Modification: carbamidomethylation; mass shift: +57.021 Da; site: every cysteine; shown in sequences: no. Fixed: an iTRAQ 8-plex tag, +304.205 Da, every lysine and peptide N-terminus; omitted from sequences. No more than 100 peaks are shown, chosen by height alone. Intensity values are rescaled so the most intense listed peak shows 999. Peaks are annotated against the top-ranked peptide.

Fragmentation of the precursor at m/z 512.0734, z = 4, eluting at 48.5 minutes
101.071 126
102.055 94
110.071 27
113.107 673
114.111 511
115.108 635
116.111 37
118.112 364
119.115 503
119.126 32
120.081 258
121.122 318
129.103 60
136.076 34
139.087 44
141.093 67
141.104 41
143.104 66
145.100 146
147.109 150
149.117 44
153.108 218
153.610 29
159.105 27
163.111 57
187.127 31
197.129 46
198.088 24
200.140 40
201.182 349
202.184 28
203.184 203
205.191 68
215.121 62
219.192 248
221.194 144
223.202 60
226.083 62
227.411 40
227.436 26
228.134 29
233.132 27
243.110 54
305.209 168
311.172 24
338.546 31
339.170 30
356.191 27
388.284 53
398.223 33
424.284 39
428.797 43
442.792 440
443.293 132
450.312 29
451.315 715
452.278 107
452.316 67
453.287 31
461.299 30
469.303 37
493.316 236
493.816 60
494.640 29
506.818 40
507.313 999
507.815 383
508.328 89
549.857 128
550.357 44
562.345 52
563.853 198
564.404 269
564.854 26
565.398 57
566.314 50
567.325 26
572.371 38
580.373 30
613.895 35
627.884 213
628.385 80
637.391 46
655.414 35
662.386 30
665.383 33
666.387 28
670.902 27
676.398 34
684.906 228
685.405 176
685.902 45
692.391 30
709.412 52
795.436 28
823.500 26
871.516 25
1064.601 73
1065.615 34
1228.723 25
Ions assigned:
- 451.315: y(1)
- 564.404: y(2)
- 452.278: b(1)
- 442.792: b(2)++
- 507.313: b(3)++
- 563.853: b(4)++
- 627.884: b(5)++
- 684.906: b(6)++
- 508.328: y(6)-NH3++
- 676.398: b(6)-NH3++
- 424.284: a(1)
- 200.140: int NL-CO
- 228.134: int NL
- 356.191: int IQN
- 562.345: int KE
- 101.071: imm. Q
- 102.055: imm. E
- 305.209: cleaved tag
- 113.107: reporter ion
- 114.111: reporter ion
- 115.108: reporter ion
- 116.111: reporter ion
- 118.112: reporter ion
- 119.115: reporter ion
- 121.122: reporter ion
- 443.293: b(2)++ M+1
- 452.316: y(1) M+1
- 507.815: b(3)++ M+1
- 628.385: b(5)++ M+1
- 685.405: b(6)++ M+1
- 685.902: b(6)++ M+2
Proposed peptide: FKEIQNLIK
Certainty: confident
Mods: only the fixed ones
Formula: C74[13C]21H161N22[15N]3O23
Error: -8.2 ppm
Intensity explained: 64%
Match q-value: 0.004
Order taken from the database: none

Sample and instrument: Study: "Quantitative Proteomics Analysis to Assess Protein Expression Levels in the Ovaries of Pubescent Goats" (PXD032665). Species: Capra hircus. Experimental condition: strain: Anhui white goat; material: ovary; itraq mix: prepubertal and pubertal ovaries. Cleaved with trypsin. Instrument used: Q Exactive HF.